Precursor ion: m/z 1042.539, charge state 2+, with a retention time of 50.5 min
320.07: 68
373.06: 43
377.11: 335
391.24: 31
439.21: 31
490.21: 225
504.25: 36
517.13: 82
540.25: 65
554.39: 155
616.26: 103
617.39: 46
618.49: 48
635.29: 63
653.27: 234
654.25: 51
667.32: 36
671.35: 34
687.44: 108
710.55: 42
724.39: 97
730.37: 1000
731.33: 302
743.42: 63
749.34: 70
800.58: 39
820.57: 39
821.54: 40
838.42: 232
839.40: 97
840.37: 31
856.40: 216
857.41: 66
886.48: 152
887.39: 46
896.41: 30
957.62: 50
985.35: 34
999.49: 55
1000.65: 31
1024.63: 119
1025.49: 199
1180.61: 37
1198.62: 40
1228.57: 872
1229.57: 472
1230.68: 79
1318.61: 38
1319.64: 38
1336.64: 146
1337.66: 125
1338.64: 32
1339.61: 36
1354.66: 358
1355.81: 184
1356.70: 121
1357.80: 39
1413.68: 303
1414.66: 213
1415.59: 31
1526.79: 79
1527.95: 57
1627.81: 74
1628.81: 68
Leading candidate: AGSGALTLGQPSSAGVPEELSR (prob. 90%)
Modified residues: none | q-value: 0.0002 | Protein: Glutamate-1-semialdehyde 2,1-aminomutase (hemL, A0A1E7YK46) | Location: 156-177 | Neutral mass: 2083.063 Da | Order not fixed by the main ion series: A1-L6, P11-S13, G15-V16, P17-E18, E19-R22
Assignments: 439.21 b(6)-H2O, 504.25 y(4), 540.25 b(7)-H2O, 616.26 y(5)-NH3, 617.39 y(5)-NH3 M+1, 653.27 b(8)-H2O, 654.25 b(8)-H2O M+1, 671.35 b(8), 730.37 y(6), 731.33 y(6) M+1, 838.42 b(10)-H2O, 856.40 b(10), 857.41 b(10) M+1, 886.48 y(8), 887.39 y(8) M+1, 957.62 y(9), 1180.61 b(14)-H2O, 1198.62 b(14), 1228.57 y(12), 1229.57 y(12) M+1, 1336.64 b(16)-H2O, 1339.61 y(13)-NH3, 1354.66 b(16), 1355.81 b(16) M+1, 1356.70 y(13), 1357.80 y(13) M+1, 1413.68 y(14), 1414.66 y(14) M+1, 1526.79 y(15), 1527.95 y(15) M+1, 1627.81 y(16), 1628.81 y(16) M+1

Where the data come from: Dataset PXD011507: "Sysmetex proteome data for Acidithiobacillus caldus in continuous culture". This one is from Acidithiobacillus caldus. Reference proteome of the acidophilic sulfur-oxidising bacterium Acidithiobacillus caldus grown axenically in continuous culture, part of a biomining project studying planktonic and biofilm cells of single and mixed acidophile cultures on chalcopyrite. Experimental condition: strain: DSM 8584; genome: GCF_000175575.2; setting: axenic continuous culture, 38 °C; medium: Mackintosh basal salt medium with 5 mM potassium tetrathionate, pH 2.0. Peptides were produced with trypsin as the protease. The measurements used LTQ Orbitrap Elite as the mass spectrometer and CID for fragmentation. The fragment scans are low resolution (about ±0.5 m/z).